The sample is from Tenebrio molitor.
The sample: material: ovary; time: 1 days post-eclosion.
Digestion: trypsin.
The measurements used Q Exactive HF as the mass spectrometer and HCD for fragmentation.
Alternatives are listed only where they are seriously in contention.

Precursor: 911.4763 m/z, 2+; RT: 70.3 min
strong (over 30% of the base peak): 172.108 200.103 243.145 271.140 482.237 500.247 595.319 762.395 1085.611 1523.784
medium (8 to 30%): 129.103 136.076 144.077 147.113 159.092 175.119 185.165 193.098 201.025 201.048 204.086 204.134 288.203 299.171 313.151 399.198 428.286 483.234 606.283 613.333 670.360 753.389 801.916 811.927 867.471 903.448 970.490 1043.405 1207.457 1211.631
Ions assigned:
175.119,y1+
288.203,y2+
867.471,y7+
1211.631,y11+
670.360,y13++
1523.784,y15+
762.395,y15++
811.927,y16++
200.103,b2+
299.171,b3+
753.389,y15-H2O++
172.108,a2+
313.151,int. PSGA
Best candidate: [+57.0215]-AAVPSGASTGVHEALELR
Certainty: 35%
Precursor neutral mass: 1820.938 Da